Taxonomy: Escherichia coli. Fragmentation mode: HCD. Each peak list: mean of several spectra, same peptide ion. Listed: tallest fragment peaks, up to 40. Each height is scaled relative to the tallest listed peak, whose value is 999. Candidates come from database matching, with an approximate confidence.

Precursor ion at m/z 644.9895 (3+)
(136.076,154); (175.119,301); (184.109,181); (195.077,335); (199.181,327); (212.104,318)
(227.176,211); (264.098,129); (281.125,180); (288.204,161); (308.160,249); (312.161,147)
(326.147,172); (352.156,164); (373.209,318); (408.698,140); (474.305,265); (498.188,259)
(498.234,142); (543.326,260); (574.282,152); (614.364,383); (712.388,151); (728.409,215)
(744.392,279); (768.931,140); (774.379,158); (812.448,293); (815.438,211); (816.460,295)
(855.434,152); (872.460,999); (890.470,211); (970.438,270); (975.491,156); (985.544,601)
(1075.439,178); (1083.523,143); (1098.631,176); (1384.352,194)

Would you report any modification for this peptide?
Yes, namely phosphorylation on S14.

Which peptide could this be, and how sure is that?
NPSISTHLLGSNAS[+79.9663]SVIR [90%]; or NPSISTHLLGSNASS[+79.9663]VIR [10%]
The site of the modification is ambiguous.

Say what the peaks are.
175.119 → y1
184.109 → a2
195.077 → b2-NH3
199.181 → int. LL-CO
212.104 → b2
227.176 → int. LL
281.125 → b3-H2O
288.204 → y2
326.147 → int. STH
474.305 → y4
543.326 → y5-H3PO4
614.364 → y6-H3PO4
712.388 → y14-H3PO4(2+)
728.409 → y7-H3PO4
768.931 → y15-H3PO4(2+)
812.448 → y16-H3PO4(2+)
815.438 → y8-H3PO4
872.460 → y9-H3PO4
970.438 → y9
985.544 → y10-H3PO4
1083.523 → y10
1098.631 → y11-H3PO4